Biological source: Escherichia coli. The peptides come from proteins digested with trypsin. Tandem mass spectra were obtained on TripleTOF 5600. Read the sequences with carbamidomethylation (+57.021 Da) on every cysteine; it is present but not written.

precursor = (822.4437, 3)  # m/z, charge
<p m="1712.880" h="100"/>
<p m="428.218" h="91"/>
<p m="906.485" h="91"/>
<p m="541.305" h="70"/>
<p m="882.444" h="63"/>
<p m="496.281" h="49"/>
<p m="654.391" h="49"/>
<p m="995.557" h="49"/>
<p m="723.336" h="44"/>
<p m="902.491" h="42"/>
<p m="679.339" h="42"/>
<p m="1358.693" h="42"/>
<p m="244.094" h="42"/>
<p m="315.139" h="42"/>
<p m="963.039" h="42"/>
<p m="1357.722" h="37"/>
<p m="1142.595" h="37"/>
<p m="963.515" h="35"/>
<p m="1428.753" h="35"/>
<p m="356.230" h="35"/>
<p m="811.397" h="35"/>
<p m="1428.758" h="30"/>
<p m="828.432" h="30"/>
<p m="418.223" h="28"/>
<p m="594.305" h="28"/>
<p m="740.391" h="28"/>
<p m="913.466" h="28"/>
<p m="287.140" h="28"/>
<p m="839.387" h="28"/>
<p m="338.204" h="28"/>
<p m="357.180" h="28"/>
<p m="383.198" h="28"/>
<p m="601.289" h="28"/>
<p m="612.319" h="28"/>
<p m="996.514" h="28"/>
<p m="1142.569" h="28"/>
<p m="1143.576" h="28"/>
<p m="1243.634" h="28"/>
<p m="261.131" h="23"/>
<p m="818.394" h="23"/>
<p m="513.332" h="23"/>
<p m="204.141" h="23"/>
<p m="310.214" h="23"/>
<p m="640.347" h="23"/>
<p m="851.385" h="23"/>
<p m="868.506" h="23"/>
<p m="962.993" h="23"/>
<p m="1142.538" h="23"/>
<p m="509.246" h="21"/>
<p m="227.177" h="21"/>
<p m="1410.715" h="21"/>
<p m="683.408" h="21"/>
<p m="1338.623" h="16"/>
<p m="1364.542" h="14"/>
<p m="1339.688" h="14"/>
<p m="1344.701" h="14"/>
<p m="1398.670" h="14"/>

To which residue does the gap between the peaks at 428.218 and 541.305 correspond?
That is a gap of 113.087, so it matches leucine or isoleucine (L/I) (residue mass 113.084).

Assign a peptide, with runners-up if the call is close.
IADQLIVGGGIANTFIAAQGHDVGK (firm, 99%)

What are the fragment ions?
internal-LI 227.177; internal-DQ 244.094; internal-DQL 357.180; y4 418.223; b4 428.218; b5 541.305; y6-H2O 594.305; y6 612.319; b6 654.391; y13²⁺ 679.339; y7-NH3 723.336; y8 811.397; y17²⁺ 828.432; y9 882.444; y19²⁺ 906.485; y11 1142.595; y12 1243.634; y13-H2O 1339.688; y14-H2O 1410.715; y18 1712.880

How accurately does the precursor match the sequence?
Expected m/z 822.4431; deviation +0.7 ppm.

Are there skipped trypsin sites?
No.

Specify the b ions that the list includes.
b4, b5 and b6.